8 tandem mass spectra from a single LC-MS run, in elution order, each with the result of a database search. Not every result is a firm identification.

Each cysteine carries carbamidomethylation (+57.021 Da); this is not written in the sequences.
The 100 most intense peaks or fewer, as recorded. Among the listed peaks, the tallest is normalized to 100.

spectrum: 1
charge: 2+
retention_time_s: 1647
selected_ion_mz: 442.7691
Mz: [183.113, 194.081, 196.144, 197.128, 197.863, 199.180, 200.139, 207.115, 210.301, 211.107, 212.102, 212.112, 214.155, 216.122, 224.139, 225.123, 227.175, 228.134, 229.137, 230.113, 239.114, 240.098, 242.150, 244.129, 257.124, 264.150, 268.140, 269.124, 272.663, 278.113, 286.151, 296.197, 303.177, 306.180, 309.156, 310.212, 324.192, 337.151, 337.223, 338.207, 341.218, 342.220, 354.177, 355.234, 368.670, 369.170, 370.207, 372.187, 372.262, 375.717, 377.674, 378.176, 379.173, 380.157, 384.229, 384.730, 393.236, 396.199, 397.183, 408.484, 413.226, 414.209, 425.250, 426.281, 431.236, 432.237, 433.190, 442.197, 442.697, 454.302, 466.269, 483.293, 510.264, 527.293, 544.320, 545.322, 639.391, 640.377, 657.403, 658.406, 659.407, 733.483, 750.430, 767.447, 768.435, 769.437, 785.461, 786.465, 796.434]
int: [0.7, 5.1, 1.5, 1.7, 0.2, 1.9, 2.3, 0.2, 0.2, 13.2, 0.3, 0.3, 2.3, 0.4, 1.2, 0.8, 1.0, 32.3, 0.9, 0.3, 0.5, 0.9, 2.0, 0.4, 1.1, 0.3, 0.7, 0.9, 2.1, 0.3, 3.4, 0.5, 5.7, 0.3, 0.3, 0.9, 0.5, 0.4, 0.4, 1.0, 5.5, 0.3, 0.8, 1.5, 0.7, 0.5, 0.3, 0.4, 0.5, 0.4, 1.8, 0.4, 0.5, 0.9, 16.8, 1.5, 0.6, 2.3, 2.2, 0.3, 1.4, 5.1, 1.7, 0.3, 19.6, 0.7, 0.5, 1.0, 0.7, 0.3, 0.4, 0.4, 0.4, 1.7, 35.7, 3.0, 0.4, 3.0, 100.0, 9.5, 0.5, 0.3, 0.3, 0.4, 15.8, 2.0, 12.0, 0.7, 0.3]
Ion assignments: 303.177 y2 +QR; 431.236 y3 +Q; 544.320 y4 +I; 272.663 y4²⁺; 657.403 y5 +L; 785.461 y6 +Q; 393.236 y6²⁺; 228.134 b2 +VQ; 341.218 b3 +L; 454.302 b4 +I; 286.151 y2-NH3; 413.226 y3-H2O; 414.209 y3-NH3; 527.293 y4-NH3; 264.150 y4-NH3²⁺; 640.377 y5-NH3; 768.435 y6-NH3; 211.107 b2-NH3; 324.192 b3-NH3; 200.139 a2; 199.180 int LI-CO; 214.155 int QL-CO; 227.175 int LI; 242.150 int QL; 257.124 int QQ; 355.234 int QLI; 370.207 int IQQ; 483.293 int QLIQ; 212.112 b2-NH3 isotope; 229.137 b2 isotope; 342.220 b3 isotope; 432.237 y3 isotope; 545.322 y4 isotope; 658.406 y5 isotope; 659.407 y5 2nd isotope; 769.437 y6-NH3 isotope; 786.465 y6 isotope
Assignment: VQLIQQR
Est. probability: 0.99
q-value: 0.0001 | Protein: MICOS complex subunit MIC60 (CTHT_0073820, G0SHY5)

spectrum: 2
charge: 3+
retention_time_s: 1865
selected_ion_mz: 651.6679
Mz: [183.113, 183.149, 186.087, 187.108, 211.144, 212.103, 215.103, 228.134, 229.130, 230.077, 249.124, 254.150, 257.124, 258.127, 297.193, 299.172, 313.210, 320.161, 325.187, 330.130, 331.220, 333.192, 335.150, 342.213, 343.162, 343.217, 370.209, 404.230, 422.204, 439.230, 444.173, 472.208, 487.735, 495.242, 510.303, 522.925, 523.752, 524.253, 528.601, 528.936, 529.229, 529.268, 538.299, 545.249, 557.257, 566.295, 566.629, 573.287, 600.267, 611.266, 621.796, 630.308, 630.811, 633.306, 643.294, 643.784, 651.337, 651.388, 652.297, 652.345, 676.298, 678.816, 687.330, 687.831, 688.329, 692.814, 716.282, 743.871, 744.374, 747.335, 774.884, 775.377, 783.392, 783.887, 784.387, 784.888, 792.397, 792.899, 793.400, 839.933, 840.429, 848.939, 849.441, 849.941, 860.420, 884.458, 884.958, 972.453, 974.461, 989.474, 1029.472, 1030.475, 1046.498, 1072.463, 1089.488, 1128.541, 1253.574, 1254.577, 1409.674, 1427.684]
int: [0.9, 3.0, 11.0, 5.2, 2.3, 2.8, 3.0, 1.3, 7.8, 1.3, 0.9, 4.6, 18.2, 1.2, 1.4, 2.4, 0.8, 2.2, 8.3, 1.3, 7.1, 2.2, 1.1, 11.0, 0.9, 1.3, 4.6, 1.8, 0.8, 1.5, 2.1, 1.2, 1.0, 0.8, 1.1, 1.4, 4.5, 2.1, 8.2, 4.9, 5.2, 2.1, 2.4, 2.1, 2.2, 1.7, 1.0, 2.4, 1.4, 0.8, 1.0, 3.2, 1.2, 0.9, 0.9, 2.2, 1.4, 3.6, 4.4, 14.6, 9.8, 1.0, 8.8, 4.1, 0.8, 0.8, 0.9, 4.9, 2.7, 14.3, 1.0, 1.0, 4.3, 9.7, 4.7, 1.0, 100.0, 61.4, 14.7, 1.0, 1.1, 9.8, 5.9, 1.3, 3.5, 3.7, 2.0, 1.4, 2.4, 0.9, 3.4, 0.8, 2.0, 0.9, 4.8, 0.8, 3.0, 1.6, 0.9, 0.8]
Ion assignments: 331.220 y2 +RR; 989.474 y10; 495.242 y10²⁺; 1046.498 y11 +G; 523.752 y11²⁺; 573.287 y12²⁺ +V; 630.308 y13²⁺ +N; 687.330 y14²⁺ +N; 743.871 y15²⁺ +L; 792.397 y16²⁺ +P; 848.939 y17²⁺ +L; 884.458 y18²⁺ +A; 186.087 b3 +GGA; 257.124 b4 +A; 370.209 b5 +L; 313.210 y2-H2O; 972.453 y10-NH3; 1029.472 y11-NH3; 1128.541 y12-NH3; 621.796 y13-NH3²⁺; 678.816 y14-NH3²⁺; 783.392 y16-H2O²⁺; 783.887 y16-NH3²⁺; 839.933 y17-H2O²⁺; 840.429 y17-NH3²⁺; 229.130 a4; 342.213 a5; 183.149 int LP-CO; 211.144 int LP; 228.134 int LN; 254.150 int VGP; 325.187 int PLN; 439.230 int PLNN; 538.299 int PLNNV; 258.127 b4 isotope; 343.217 a5 isotope; 524.253 y11²⁺ isotope; 630.811 y13²⁺ isotope; 687.831 y14²⁺ isotope; 688.329 y14²⁺ 2nd isotope; 744.374 y15²⁺ isotope; 784.387 y16-NH3²⁺ isotope; 784.888 y16-NH3²⁺ 2nd isotope; 792.899 y16²⁺ isotope; 793.400 y16²⁺ 2nd isotope; 849.441 y17²⁺ isotope; 849.941 y17²⁺ 2nd isotope; 884.958 y18²⁺ isotope; 1030.475 y11-NH3 isotope
Assignment: GGAALPLNNVGPSGSASGDRR
Est. probability: 0.90
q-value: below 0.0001 | Protein: Sodium/hydrogen exchanger (CTHT_0027200, G0S6X4)

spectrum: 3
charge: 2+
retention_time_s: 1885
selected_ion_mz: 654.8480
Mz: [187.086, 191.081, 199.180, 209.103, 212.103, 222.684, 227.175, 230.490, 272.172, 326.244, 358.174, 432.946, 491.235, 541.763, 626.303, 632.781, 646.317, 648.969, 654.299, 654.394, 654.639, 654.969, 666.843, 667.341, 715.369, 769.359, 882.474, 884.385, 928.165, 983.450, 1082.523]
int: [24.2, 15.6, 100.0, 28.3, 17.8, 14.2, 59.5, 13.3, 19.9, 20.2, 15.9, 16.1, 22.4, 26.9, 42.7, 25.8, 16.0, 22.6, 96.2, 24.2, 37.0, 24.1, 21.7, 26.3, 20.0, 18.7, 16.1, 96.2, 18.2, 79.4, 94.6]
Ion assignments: 769.359 y6; 884.385 y7 +D; 983.450 y8 +V; 1082.523 y9 +V; 541.763 y9²⁺; 227.175 b2 +LI; 326.244 b3 +V; 199.180 a2
Assignment: LIVVDDDNHLR
Est. probability: 0.90
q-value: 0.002 | Protein: CBS domain-containing protein (CTHT_0028950, G0S7V5)

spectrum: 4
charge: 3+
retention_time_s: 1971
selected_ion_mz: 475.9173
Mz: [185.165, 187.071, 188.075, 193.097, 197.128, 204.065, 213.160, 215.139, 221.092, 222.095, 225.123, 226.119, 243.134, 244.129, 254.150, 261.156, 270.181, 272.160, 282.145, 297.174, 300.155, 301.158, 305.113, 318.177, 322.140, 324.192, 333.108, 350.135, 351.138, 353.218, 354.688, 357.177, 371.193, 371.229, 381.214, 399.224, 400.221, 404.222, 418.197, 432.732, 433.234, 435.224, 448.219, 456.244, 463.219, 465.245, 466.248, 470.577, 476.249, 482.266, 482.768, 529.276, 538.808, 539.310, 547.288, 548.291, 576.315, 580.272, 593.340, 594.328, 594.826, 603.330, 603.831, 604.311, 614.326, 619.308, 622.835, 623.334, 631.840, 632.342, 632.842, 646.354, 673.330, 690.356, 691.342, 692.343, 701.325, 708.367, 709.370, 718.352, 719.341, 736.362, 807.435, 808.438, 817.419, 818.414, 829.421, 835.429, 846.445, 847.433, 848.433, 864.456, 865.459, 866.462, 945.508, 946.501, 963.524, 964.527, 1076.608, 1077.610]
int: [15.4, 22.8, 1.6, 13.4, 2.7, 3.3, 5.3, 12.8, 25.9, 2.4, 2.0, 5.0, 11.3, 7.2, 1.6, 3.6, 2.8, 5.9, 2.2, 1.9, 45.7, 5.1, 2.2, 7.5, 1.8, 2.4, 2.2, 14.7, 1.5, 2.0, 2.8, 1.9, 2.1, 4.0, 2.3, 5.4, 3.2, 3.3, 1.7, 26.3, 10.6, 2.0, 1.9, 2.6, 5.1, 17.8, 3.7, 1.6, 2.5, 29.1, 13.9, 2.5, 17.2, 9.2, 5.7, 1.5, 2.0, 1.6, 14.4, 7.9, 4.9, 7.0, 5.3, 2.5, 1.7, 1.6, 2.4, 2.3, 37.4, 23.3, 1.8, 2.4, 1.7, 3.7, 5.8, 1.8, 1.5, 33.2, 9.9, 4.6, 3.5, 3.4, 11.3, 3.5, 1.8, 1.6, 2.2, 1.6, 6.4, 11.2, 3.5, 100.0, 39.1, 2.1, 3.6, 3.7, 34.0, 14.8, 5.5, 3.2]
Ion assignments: 261.156 y2 +NK; 318.177 y3 +G; 465.245 y4 +F; 593.340 y5 +K; 297.174 y5²⁺; 708.367 y6 +D; 354.688 y6²⁺; 807.435 y7 +V; 404.222 y7²⁺; 864.456 y8 +G; 432.732 y8²⁺; 963.524 y9 +V; 482.266 y9²⁺; 1076.608 y10 +L; 538.808 y10²⁺; 603.330 y11²⁺ +E; 631.840 y12²⁺ +G; 221.092 b2 +YG; 350.135 b3 +E; 463.219 b4 +L; 619.308 b6 +VG; 244.129 y2-NH3; 448.219 y4-NH3; 576.315 y5-NH3; 690.356 y6-H2O; 691.342 y6-NH3; 846.445 y8-H2O; 847.433 y8-NH3; 945.508 y9-H2O; 946.501 y9-NH3; 594.328 y11-H2O²⁺; 622.835 y12-H2O²⁺; 193.097 a2; 322.140 a3; 435.224 a4; 185.165 int LV-CO; 187.071 int GE; 213.160 int LV; 215.139 int EL-CO; 225.123 int EL-H2O; 243.134 int EL; 270.181 int LVG; 282.145 int GEL-H2O; 300.155 int GEL; 371.193 int VGVD; 399.224 int GELV; 400.221 int GVDK; 188.075 int GE isotope; 222.095 b2 isotope; 301.158 int GEL isotope; 351.138 b3 isotope; 433.234 y8²⁺ isotope; 466.248 y4 isotope; 482.768 y9²⁺ isotope; 539.310 y10²⁺ isotope; 594.826 y11-H2O²⁺ isotope; 603.831 y11²⁺ isotope; 623.334 y12-H2O²⁺ isotope; 632.342 y12²⁺ isotope; 632.842 y12²⁺ 2nd isotope; 692.343 y6-NH3 isotope; 709.370 y6 isotope; 808.438 y7 isotope; 848.433 y8-NH3 isotope; 865.459 y8 isotope; 866.462 y8 2nd isotope; 964.527 y9 isotope; 1077.610 y10 isotope
Assignment: YGELVGVDKFGNK
Est. probability: 0.99
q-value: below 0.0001 | Protein: NADH dehydrogenase [ubiquinone] 1 alpha subcomplex subunit (CTHT_0027690, G0S775)

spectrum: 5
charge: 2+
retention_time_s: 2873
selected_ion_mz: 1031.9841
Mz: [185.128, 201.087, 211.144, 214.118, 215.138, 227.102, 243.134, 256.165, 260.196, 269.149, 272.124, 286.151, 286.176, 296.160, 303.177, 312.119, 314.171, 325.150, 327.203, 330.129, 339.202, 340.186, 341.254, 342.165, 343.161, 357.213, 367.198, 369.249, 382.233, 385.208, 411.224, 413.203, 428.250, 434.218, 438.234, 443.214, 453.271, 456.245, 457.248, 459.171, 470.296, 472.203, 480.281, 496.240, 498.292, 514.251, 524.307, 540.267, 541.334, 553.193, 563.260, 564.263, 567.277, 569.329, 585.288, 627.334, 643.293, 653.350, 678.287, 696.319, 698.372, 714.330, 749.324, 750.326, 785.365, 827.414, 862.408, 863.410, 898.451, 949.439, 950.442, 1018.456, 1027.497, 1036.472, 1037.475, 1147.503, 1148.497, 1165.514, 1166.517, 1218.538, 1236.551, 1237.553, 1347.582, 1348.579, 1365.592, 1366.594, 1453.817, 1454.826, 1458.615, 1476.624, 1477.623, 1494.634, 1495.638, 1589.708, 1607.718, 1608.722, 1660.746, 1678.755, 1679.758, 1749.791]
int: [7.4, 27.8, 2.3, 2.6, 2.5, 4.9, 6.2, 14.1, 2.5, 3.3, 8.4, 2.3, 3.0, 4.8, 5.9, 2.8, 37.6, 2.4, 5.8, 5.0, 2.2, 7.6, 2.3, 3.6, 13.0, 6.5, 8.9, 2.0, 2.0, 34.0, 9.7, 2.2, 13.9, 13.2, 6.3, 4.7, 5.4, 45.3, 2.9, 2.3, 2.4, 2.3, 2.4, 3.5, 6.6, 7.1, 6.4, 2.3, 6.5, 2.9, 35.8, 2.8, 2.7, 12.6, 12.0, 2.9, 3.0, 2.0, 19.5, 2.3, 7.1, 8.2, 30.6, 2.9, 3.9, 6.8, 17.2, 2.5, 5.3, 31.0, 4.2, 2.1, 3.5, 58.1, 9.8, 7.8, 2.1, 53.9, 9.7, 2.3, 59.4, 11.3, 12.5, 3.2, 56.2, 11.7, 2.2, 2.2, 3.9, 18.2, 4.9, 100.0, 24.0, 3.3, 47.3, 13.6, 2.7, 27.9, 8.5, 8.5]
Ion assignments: 303.177 y2 +QR; 434.218 y3 +M; 563.260 y4 +E; 678.287 y5 +D; 749.324 y6 +A; 862.408 y7 +L; 949.439 y8 +S; 1036.472 y9 +S; 1165.514 y10 +E; 1236.551 y11 +A; 1365.592 y12 +E; 1494.634 y13 +E; 1607.718 y14 +I; 1678.755 y15 +A; 1749.791 y16 +A; 201.087 b2 +AE; 314.171 b3 +L; 385.208 b4 +A; 456.245 b5 +A; 569.329 b6 +I; 698.372 b7 +E; 827.414 b8 +E; 898.451 b9 +A; 1027.497 b10 +E; 286.151 y2-NH3; 1018.456 y9-H2O; 1147.503 y10-H2O; 1218.538 y11-H2O; 1347.582 y12-H2O; 1476.624 y13-H2O; 1589.708 y14-H2O; 1660.746 y15-H2O; 296.160 b3-H2O; 367.198 b4-H2O; 438.234 b5-H2O; 286.176 a3; 357.213 a4; 428.250 a5; 541.334 a6; 185.128 int LA; 215.138 int EL-CO; 243.134 int EL; 256.165 int LAA; 312.119 int EEA-H2O; 330.129 int EEA; 369.249 int LAAI; 443.214 int AIEE; 459.171 int EEAE; 457.248 b5 isotope; 564.263 y4 isotope; 750.326 y6 isotope; 863.410 y7 isotope; 950.442 y8 isotope; 1037.475 y9 isotope; 1148.497 y10-H2O isotope; 1166.517 y10 isotope; 1237.553 y11 isotope; 1348.579 y12-H2O isotope; 1366.594 y12 isotope; 1477.623 y13-H2O isotope; 1495.638 y13 isotope; 1608.722 y14 isotope; 1679.758 y15 isotope
Assignment: AELAAIEEAESSLADEMQR
Est. probability: 0.99
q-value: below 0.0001 | Protein: serine--tRNA ligase (CTHT_0007410, G0RYP4)

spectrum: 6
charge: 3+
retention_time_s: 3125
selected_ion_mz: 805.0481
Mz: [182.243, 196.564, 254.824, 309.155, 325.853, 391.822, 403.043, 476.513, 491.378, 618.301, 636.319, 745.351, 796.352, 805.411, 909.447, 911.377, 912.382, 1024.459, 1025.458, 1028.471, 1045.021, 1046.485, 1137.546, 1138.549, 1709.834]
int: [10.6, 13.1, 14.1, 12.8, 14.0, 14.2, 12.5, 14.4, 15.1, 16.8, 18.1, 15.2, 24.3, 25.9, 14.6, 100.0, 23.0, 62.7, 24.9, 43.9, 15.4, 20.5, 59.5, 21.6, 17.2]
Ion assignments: 636.319 y6; 796.352 y7 +C; 911.377 y8 +D; 1024.459 y9 +L; 1137.546 y10 +L; 745.351 b7; 1046.485 b10 +AET; 618.301 y6-H2O; 1028.471 b10-H2O; 912.382 y8 isotope; 1025.458 y9 isotope; 1138.549 y10 isotope
Assignment: LGSMNEIAETMVLLDCTTDTAK
Est. probability: 0.90
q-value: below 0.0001 | Protein: Modin (CTHT_0021150, G0S8B5)

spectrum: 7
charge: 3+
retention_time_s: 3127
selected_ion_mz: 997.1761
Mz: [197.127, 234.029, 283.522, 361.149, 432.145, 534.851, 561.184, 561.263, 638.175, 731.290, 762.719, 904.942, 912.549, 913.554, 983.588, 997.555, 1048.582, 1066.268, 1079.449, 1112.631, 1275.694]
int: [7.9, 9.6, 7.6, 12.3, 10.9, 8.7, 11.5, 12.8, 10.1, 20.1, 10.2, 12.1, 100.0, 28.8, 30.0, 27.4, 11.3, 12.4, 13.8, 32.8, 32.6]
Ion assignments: 912.549 y8; 983.588 y9 +A; 1112.631 y10 +E; 1275.694 y11 +Y; 197.127 int PV; 913.554 y8 isotope
Assignment: ENGAAVLGGEPVNYTEIYEAPVVTEVLR
Est. probability: 0.60

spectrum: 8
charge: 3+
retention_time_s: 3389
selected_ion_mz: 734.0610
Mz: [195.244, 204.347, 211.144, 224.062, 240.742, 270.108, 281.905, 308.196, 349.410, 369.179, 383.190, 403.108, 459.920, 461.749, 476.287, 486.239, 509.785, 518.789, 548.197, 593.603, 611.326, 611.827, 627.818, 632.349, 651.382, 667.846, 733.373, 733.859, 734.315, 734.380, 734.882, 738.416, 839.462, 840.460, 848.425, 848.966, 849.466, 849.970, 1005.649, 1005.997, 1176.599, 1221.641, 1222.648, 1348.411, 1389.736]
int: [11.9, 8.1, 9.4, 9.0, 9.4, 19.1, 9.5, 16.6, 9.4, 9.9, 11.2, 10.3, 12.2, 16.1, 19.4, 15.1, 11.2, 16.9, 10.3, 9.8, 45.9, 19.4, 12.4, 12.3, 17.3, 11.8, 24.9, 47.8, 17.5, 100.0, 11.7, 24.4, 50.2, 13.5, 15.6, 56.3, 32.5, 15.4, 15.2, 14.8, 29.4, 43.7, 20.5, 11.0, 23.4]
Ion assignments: 651.382 y5; 738.416 y6 +S; 839.462 y7 +T; 1221.641 y11; 611.326 y11²⁺; 1389.736 y13 +PA; 848.966 y16²⁺ +PPL; 486.239 b5-H2O; 211.144 int LP; 270.108 int PGD; 308.196 int LPP; 383.190 int PGDI; 476.287 int PPLPA; 611.827 y11²⁺ isotope; 840.460 y7 isotope; 849.466 y16²⁺ isotope; 849.970 y16²⁺ 2nd isotope; 1222.648 y11 isotope
Assignment: TGMTLPPLPAPGDITSYLLSR
Est. probability: 0.90
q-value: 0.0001 | Protein: Peroxisomal membrane protein PEX16 (CTHT_0011200, G0S0T8)

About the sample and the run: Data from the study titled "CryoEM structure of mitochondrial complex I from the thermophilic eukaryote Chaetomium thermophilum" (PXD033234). The origin of the sample is Thermochaetoides thermophila. Sample details: material: purified mitochondrial complex I. Proteins were digested with trypsin. Acquired on Orbitrap Fusion Lumos with HCD.